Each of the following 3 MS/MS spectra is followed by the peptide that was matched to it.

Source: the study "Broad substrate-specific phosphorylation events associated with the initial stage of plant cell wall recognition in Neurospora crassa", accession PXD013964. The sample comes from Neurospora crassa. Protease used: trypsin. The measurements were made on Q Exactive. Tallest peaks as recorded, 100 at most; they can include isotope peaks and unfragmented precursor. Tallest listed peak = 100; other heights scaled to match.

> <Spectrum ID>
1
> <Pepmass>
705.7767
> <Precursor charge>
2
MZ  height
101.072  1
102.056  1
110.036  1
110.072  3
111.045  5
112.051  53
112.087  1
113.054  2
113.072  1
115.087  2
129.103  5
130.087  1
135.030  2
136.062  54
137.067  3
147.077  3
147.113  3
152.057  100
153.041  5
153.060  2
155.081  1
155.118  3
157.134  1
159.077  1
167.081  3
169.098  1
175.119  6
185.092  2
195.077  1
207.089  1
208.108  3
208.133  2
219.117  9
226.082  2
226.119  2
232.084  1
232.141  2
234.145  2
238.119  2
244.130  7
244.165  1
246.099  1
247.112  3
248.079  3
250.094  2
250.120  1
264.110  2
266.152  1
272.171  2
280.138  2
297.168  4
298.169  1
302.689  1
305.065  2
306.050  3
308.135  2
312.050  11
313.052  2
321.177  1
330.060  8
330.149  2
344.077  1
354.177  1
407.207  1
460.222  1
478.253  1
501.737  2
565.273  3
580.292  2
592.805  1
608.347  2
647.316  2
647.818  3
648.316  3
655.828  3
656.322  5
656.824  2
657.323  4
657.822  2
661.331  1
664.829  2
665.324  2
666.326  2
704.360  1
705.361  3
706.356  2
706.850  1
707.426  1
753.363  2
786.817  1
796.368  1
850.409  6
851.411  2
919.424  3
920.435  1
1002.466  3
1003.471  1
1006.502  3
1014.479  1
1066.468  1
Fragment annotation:
- y1 +R, 175.12
- y3 +TM, 407.21
- y5 +SA, 565.27
- y6 +T, 666.33
- y7 +S, 753.36
- y8 +P, 850.41
- b2 +M[Oxidation]V, 247.11
- y6-H2O, 648.32
- y9-H3PO4, 919.42
- y9-H3PO4^2, 460.22
- y10-H3PO4, 1066.47
- b3-CH4SO, 330.15
- a2, 219.12
- imm(R-NH3), 112.09
- y8+i, 851.41
- y9-H3PO4+i, 920.44
Call: M[Oxidation]VM[Oxidation]S[Phospho]PSTSATMR
Reliability: fairly confident, 90%
Theoretical neutral mass: 1409.5390 Da | Precursor mass error: -0.1 ppm | From protein: P-loop containing nucleoside triphosphate hydrolase protein (NCU05936, Q7S2E2)

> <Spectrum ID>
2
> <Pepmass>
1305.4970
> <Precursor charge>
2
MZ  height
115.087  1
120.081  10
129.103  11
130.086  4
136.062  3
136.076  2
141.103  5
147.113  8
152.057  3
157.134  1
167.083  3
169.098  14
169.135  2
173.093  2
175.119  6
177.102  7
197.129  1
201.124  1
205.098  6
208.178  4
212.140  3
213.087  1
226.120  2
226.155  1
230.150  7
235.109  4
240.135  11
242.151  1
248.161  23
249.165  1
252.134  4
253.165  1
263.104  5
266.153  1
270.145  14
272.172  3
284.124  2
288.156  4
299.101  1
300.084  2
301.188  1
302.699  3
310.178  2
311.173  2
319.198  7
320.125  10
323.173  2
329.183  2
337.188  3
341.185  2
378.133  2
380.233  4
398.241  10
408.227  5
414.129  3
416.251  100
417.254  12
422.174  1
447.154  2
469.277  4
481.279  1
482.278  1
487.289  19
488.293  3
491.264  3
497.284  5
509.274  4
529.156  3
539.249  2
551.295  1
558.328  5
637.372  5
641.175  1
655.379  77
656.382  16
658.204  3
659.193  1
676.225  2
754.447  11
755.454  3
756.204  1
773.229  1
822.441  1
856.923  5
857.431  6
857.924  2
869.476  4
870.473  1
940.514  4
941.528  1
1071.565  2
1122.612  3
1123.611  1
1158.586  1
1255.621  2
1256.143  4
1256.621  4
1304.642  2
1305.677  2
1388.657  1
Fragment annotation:
- y1 +K, 147.11
- y2 +T, 248.16
- y3 +A, 319.20
- y4 +P, 416.25
- y5 +A, 487.29
- y6 +A, 558.33
- y7 +P, 655.38
- y8 +V, 754.45
- y9 +D, 869.48
- y10 +A, 940.51
- y12 +SM, 1158.59
- b2 +GF, 205.10
- b3 +D, 320.13
- y1-H2O, 129.10
- y1-NH3, 130.09
- y2-H2O, 230.15
- y3-H2O, 301.19
- y4-H2O, 398.24
- y5-H2O, 469.28
- y7-H2O, 637.37
- a2, 177.10
- internal-PA-CO, 141.10
- internal-PA, 169.10
- internal-VP-CO, 169.14
- internal-AT, 173.09
- internal-VP, 197.13
- internal-FD-CO, 235.11
- internal-PAA, 240.14
- internal-PAT-H2O, 252.13
- internal-FD, 263.10
- internal-PAT, 270.15
- internal-AAPA, 311.17
- internal-PAAP, 337.19
- internal-APAT, 341.19
- internal-DFD, 378.13
- internal-PAAPA, 408.23
- internal-PAAPAT, 509.27
- imm(F), 120.08
- y2+i, 249.17
- y4+i, 417.25
- y5+i, 488.29
- y7+i, 656.38
- y8+i, 755.45
- y9+i, 870.47
Call: GFDFDS[Phospho]DNDEDDSMADVPAAPATK
Reliability: fairly confident, 85%
Close rivals: GFDFDSDNDEDDS[Phospho]MADVPAAPATK (doubtful, 10%)
The peaks do not settle the modification site.
Theoretical neutral mass: 2608.9789 Da | Precursor mass error: +0.2 ppm | From protein: DNA damage response protein RcaA (NCU06049, Q7S501)

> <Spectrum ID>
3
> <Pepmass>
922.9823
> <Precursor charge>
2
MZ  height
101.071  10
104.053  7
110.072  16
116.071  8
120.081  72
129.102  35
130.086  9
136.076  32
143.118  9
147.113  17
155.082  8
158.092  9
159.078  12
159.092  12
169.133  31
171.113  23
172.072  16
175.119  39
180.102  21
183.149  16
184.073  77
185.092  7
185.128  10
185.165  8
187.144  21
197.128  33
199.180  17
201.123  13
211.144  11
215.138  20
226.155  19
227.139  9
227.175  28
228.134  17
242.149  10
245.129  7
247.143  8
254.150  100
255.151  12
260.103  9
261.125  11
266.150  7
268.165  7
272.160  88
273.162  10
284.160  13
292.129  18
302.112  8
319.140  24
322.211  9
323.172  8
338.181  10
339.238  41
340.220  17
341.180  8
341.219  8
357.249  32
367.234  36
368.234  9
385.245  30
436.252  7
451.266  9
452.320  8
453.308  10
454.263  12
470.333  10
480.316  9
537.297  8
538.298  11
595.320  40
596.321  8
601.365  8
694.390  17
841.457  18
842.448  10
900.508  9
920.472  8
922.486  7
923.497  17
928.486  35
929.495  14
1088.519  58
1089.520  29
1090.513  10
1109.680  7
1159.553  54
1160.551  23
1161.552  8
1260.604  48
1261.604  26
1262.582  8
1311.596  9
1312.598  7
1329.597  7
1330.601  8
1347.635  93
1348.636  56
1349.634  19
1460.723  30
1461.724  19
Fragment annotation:
- y1 +R, 175.12
- y2 +Y, 338.18
- y3 +L, 451.27
- y4 +S, 538.30
- y5 +G, 595.32
- y6 +V, 694.39
- y7 +F, 841.46
- y8 +S, 928.49
- y9 +C[Carbamidomethyl], 1088.52
- y10 +A, 1159.55
- y11 +T, 1260.60
- y12 +S, 1347.64
- y13 +L, 1460.72
- b2 +LG, 171.11
- b3 +T, 272.16
- b4 +L, 385.25
- y1-NH3, 158.09
- y12-NH3, 1330.60
- b3-H2O, 254.15
- b4-H2O, 367.23
- b5-H2O, 480.32
- a2, 143.12
- a4, 357.25
- internal-GT, 159.08
- internal-TL-CO, 187.14
- internal-TL-H2O, 197.13
- internal-LL-CO, 199.18
- internal-LS, 201.12
- internal-TL, 215.14
- internal-LL, 227.18
- internal-FV, 247.14
- imm(F), 120.08
- imm(Y), 136.08
- b3-H2O+i, 255.15
- b3+i, 273.16
- b4-H2O+i, 368.23
- y5+i, 596.32
- y8+i, 929.50
- y9+i, 1089.52
- y10+i, 1160.55
- y10+2i, 1161.55
- y11+i, 1261.60
- y12+i, 1348.64
- y12+2i, 1349.63
- y13+i, 1461.72
Call: LGTLLSTAC[Carbamidomethyl]SFVGSLYR
Reliability: confident, 99%
Theoretical neutral mass: 1843.9502 Da | Precursor mass error: -0.1 ppm | From protein: ARM repeat-containing protein (NCU16656, U9WGN9)